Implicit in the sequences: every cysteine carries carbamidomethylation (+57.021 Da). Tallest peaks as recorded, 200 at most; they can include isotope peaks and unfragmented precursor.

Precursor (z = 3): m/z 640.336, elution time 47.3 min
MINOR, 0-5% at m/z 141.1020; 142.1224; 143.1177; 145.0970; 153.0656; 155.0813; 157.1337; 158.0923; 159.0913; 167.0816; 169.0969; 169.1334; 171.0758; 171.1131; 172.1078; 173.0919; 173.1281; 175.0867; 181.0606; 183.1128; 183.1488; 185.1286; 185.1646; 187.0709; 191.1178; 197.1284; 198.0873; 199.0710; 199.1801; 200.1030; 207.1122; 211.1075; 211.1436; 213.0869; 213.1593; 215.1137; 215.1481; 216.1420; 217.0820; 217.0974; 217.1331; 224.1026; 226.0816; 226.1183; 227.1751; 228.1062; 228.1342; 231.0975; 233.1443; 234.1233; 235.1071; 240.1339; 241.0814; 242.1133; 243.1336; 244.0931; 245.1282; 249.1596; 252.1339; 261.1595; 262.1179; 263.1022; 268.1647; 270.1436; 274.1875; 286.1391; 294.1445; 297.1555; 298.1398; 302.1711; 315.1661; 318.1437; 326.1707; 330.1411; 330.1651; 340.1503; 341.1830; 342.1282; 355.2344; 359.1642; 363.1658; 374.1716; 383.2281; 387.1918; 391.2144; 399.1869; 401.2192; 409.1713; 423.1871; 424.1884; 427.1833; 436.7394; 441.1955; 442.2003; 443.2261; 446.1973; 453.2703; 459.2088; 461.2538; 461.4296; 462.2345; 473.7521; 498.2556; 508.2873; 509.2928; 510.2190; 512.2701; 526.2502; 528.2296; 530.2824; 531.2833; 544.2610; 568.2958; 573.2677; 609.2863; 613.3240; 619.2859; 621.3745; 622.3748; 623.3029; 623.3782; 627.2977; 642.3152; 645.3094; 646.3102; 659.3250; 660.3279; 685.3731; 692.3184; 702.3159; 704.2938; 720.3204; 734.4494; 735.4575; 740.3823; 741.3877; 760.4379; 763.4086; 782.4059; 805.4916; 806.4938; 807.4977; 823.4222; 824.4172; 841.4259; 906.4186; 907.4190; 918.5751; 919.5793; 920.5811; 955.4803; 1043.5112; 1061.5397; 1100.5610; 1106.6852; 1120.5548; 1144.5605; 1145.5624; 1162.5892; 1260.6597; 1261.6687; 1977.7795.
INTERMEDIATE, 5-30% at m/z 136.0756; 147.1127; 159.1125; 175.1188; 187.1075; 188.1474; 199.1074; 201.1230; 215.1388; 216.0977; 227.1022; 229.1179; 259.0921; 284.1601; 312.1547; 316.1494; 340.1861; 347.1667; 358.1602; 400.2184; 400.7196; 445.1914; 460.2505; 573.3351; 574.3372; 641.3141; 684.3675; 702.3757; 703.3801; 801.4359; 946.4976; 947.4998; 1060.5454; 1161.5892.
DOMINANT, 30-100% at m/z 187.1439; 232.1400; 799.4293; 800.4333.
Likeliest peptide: TISVEEVTNFPEILDGR [good]
Modified residues: none | Molecular formula: C84H135N21O30 | Matched intensity: 79% | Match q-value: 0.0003 | Neutral mass: 1917.986 Da | Order not fixed by the main ion series: T1-I2, V4-E5
Annotation:
y1-NH3: 158.0923
SV-CO internal: 159.1125
SV-H2O internal: 169.0969
IS-CO internal: 173.1281
y1: 175.1188
IS-H2O internal: 183.1128
SV internal: 187.1075
a2: 187.1439
a2 isotope: 188.1474
b2-H2O: 197.1284
TN-H2O internal: 198.0873
PE-CO internal: 199.1074
IL-CO internal: 199.1801
IS internal: 201.1230
VE-H2O internal: 211.1075
y2-NH3: 215.1137
b2: 215.1388
TN internal: 216.0977
b2 isotope: 216.1420
FP-CO internal: 217.1331
PE internal: 227.1022
IL internal: 227.1751
PE internal isotope: 228.1062
VE internal: 229.1179
EE-CO internal: 231.0975
y2: 232.1400
y2 isotope: 233.1443
NF-CO internal: 234.1233
EE-H2O internal: 241.0814
EI internal: 243.1336
FP internal: 245.1282
EE internal: 259.0921
NF internal: 262.1179
b3-H2O: 284.1601
LDG internal: 286.1391
VTN-H2O internal: 297.1555
SVE-H2O internal: 298.1398
b3: 302.1711
EVT-H2O internal: 312.1547
VTN internal: 315.1661
SVE internal: 316.1494
y3-NH3: 330.1411
EVT internal: 330.1651
VEE-H2O internal: 340.1503
PEI internal: 340.1861
y3: 347.1667
VEE internal: 358.1602
VEE internal isotope: 359.1642
TNF internal: 363.1658
FPE internal: 374.1716
b4-H2O: 383.2281
y7-H2O^2: 391.2144
y7^2: 400.2184
y7^2 isotope: 400.7196
y7^2 2nd isotope: 401.2192
y4-NH3: 443.2261
SVEE internal: 445.1914
SVEE internal isotope: 446.1973
PEIL internal: 453.2703
EEVT internal: 459.2088
y4: 460.2505
y4 isotope: 461.2538
VTNF internal: 462.2345
y8^2: 473.7521
b5-H2O: 512.2701
b5: 530.2824
b5 isotope: 531.2833
PEILD internal: 568.2958
y5: 573.3351
y5 isotope: 574.3372
b6: 659.3250
b6 isotope: 660.3279
y6-H2O: 684.3675
y6-H2O isotope: 685.3731
y6: 702.3757
y6 isotope: 703.3801
b7-H2O: 740.3823
b7-H2O isotope: 741.3877
y7-NH3: 782.4059
y7: 799.4293
y7 isotope: 800.4333
y7 2nd isotope: 801.4359
b8-H2O: 841.4259
y8: 946.4976
y8 isotope: 947.4998
b9-H2O: 955.4803
y9-NH3: 1043.5112
y9: 1060.5454
y9 isotope: 1061.5397
b10: 1120.5548
y10-NH3: 1144.5605
y10: 1161.5892
y10 isotope: 1162.5892
y11: 1260.6597
y11 isotope: 1261.6687

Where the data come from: The digesting enzyme was trypsin. Spectra were recorded on Q Exactive using HCD fragmentation.